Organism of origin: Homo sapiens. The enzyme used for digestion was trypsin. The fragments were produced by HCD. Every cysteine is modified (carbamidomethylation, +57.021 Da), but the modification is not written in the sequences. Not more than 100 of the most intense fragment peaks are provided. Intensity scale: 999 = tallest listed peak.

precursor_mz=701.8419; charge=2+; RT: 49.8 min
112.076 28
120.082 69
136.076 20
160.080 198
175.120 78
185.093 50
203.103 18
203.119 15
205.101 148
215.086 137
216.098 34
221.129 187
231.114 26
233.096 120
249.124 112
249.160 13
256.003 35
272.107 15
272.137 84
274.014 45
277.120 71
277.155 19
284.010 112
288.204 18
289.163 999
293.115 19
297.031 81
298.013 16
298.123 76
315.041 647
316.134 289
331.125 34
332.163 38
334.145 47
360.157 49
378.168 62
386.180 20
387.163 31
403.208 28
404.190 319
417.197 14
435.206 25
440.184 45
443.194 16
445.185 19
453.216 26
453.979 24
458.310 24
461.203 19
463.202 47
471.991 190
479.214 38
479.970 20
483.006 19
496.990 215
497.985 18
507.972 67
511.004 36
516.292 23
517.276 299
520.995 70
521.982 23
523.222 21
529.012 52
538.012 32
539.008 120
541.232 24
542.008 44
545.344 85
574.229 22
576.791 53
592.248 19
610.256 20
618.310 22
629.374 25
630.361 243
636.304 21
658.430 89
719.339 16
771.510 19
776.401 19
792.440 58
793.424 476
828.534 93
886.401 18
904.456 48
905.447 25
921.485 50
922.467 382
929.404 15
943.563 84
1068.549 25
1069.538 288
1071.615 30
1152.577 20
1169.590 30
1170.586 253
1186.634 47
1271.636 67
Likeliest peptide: MTTFEYLIN[Deamidated]NR 99%
Calculated mass: 1401.6599 Da
Error: +6.7 ppm
Protein match: Palmitoyltransferase ZDHHC11 (ZDHHC11, Q9H8X9)
Measured neutral mass: 1401.669 Da
Assignments: 289.16 is y2, 793.42 is y6, 922.47 is y7, 404.19 is y3, 517.28 is y4, 316.13 is b3-H2O, 1069.54 is y8, 1170.59 is y9, 630.36 is y5, 221.13 is int TF-CO, 205.10 is a2, 215.09 is b2-H2O, 233.10 is b2, 249.12 is int TF, 272.14 is y2-NH3, 175.12 is y1, 277.12 is int FE, 120.08 is imm F, 1271.64 is y10, 378.17 is int TFE, 576.79 is y9-H2O(2+), 185.09 is int TT-H2O, 360.16 is int TFE-H2O, 904.46 is y7-H2O, 463.20 is b4-H2O, 334.15 is b3, 440.18 is int FEY, 479.21 is int TTFE, 387.16 is y3-NH3, 231.11 is int TF-H2O, 905.45 is y7-NH3, 541.23 is int TFEY, 610.26 is b5, 386.18 is y3-H2O, 1152.58 is y9-H2O, 136.08 is imm Y, 293.12 is int EY, 776.40 is y6-NH3, 592.25 is b5-H2O, 277.16 is int YL, 203.10 is int TT, 886.40 is b7, 249.16 is int YL-CO